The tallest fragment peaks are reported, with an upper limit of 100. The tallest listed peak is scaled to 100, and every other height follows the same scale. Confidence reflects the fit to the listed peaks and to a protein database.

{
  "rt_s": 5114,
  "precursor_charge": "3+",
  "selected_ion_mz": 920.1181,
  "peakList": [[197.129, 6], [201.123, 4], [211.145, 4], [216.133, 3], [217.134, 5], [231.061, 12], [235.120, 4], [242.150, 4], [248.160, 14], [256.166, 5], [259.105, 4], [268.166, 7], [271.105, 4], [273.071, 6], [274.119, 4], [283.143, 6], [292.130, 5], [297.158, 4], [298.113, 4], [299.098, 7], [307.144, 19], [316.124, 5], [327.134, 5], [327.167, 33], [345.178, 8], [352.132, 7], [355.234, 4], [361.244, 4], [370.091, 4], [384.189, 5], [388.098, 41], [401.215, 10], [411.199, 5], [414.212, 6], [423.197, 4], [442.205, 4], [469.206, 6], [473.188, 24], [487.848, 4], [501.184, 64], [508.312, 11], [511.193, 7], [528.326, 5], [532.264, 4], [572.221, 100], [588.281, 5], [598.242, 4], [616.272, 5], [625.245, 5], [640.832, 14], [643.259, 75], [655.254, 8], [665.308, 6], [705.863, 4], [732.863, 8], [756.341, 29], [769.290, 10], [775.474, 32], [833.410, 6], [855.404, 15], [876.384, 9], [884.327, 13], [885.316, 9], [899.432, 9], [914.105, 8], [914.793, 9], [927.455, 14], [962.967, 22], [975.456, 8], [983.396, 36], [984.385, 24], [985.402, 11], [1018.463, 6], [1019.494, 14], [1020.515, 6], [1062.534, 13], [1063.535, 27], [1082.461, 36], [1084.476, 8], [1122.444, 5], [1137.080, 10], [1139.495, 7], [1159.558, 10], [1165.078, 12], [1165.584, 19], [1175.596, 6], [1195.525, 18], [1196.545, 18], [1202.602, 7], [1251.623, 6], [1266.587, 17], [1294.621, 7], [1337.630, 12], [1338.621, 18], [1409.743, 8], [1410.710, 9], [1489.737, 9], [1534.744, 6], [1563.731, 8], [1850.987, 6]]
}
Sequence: GNSGLGFSIAGGTDNPHIGDDPGIFITK at M+1
Probability correct: 70%
Lower-ranked matches: GNSGLGFSIAGGTDN[Deamidated]PHIGDDPGIFITK [5%]; something unlisted [25%]
Observed mass: 2757.332 Da (M+1 peak)
Interpreted peaks for the leading candidate:
775.474  y7
1063.535  y10 isotope
962.967  y19^2+
1165.584  y23^2+ isotope
927.455  y18^2+
248.160  y2
1062.534  y10
1165.078  y23^2+
508.312  y4
914.105  precursor-NH3^3+
1409.743  y13
299.098  b4-NH3
469.206  b6-NH3
833.410  b9
316.124  b4
616.272  b7-NH3
411.199  b5-H2O
361.244  y3
298.113  b4-H2O
259.105  b3

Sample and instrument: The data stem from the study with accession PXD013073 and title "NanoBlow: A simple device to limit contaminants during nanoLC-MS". Sampled organism(s): Mus musculus. The sample: material: brain tryptic digest; dose: 100 ng peptide injected. Enzyme: trypsin. Fragmentation by HCD; spectra measured on Q Exactive.